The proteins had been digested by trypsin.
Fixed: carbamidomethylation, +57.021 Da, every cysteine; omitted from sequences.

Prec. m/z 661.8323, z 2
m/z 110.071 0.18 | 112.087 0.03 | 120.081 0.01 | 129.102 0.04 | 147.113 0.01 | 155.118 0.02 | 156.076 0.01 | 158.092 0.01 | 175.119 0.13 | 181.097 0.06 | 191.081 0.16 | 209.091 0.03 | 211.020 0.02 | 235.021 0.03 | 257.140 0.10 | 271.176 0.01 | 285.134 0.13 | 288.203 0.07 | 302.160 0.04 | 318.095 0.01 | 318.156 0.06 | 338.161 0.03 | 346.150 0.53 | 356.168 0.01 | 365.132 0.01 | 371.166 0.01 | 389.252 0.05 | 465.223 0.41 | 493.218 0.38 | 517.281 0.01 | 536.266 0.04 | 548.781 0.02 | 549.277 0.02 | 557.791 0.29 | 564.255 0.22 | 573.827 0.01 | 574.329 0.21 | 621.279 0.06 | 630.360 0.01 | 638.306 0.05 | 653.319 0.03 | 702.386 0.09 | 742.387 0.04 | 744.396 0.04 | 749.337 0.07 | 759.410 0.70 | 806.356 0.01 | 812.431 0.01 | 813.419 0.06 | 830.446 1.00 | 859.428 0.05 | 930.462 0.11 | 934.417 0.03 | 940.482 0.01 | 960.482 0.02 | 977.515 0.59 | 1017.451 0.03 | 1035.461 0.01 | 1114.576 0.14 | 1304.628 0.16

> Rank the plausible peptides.
[-17.0265]-QPHFAGQGQTLR - 99%

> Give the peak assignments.
175.119 is y1 +R; 288.203 is y2 +L; 389.252 is y3 +T; 574.329 is y5 +GQ; 702.386 is y6 +Q; 759.410 is y7 +G; 830.446 is y8 +A; 977.515 is y9 +F; 1114.576 is y10 +H; 557.791 is y10++; 209.091 is b2 +[-17.0265]-QP; 346.150 is b3 +H; 493.218 is b4 +F; 564.255 is b5 +A; 621.279 is b6 +G; 749.337 is b7 +Q; 806.356 is b8 +G; 934.417 is b9 +Q; 1035.461 is b10 +T; 158.092 is y1-NH3; 271.176 is y2-NH3; 742.387 is y7-NH3; 812.431 is y8-H2O; 813.419 is y8-NH3; 960.482 is y9-NH3; 548.781 is y10-H2O++; 549.277 is y10-NH3++; 191.081 is b2-H2O; 1017.451 is b10-H2O; 181.097 is a2; 318.156 is a3; 465.223 is a4; 653.319 is precursor-NH3++; 257.140 is internal-HF-CO; 285.134 is internal-HF; 356.168 is internal-HFA; 371.166 is internal-GQGQ; 638.306 is internal-PHFAGQ; 110.071 is imm(H); 112.087 is imm(R-NH3); 120.081 is imm(F)

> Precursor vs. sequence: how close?
That is an error of -2.0 ppm, since the calculated m/z is 661.8336.

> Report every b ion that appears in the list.
b2, b3, b4, b5, b6, b7, b8, b9 and b10.

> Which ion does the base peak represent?
What appears at m/z 830.446 is y8, namely the last 8 residues (AGQGQTLR), charge 1+.

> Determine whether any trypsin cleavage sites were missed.
There are none.